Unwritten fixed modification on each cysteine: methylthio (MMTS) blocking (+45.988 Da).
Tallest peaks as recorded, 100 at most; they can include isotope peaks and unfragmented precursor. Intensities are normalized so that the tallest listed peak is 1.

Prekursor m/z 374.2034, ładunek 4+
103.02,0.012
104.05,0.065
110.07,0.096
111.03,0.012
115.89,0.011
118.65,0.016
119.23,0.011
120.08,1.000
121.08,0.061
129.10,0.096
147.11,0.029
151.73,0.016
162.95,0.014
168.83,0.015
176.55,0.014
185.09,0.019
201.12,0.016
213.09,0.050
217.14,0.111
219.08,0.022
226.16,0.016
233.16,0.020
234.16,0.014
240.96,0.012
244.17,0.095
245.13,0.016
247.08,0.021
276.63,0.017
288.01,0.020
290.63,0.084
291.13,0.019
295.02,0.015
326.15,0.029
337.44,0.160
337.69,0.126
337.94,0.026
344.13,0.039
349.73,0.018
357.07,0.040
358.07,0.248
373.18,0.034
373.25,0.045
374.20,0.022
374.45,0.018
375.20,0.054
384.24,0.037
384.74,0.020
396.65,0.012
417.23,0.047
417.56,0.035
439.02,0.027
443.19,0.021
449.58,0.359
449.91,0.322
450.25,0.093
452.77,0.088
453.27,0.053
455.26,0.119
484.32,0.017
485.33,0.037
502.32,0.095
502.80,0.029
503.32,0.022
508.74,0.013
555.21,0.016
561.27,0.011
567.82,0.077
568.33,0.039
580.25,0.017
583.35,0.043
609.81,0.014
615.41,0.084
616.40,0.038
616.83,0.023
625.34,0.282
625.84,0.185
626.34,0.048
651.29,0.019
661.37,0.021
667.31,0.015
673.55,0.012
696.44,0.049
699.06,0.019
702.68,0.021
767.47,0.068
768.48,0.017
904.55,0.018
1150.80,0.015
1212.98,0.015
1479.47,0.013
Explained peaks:
147.11 y1
244.17 y2
455.26 y4
583.35 y5
696.44 y6
767.47 y7
384.24 y7^2+
452.77 y8^2+
567.82 y10^2+
625.34 y11^2+
417.23 y11^3+
449.58 y12^3+
337.44 y12^4+
245.13 b2
129.10 y1-18
217.14 a2
374.20 precursor^4+
185.09 internal-PD-28
213.09 internal-PD
219.08 internal-DM-28
247.08 internal-DM
344.13 internal-PDM
651.29 internal-PDMVHA
104.05 immonium M
110.07 immonium H
120.08 immonium F
121.08 immonium F 13C
337.69 y12^4+ 13C
337.94 y12^4+ 13C2
374.45 precursor^4+ 13C
384.74 y7^2+ 13C
417.56 y11^3+ 13C
449.91 y12^3+ 13C
450.25 y12^3+ 13C2
453.27 y8^2+ 13C
568.33 y10^2+ 13C
625.84 y11^2+ 13C
626.34 y11^2+ 13C2
768.48 y7 13C
Possible identities:
1. FPDMVHALKPNPK | very high, 99%
Mods: none | Monoisotopic mass: 1492.7861 Da | Error: -1.0 ppm | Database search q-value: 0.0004 | Precursor neutral mass: 1492.784 Da | Order not fixed by the main ion series: M4-V5, P10-N11

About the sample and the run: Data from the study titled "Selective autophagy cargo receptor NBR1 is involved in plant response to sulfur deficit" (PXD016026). The origin of the sample is Arabidopsis thaliana. Conditions of this sample: treatment: sulfur sufficient. The proteins had been digested by trypsin. Acquired on LTQ Orbitrap Velos with HCD.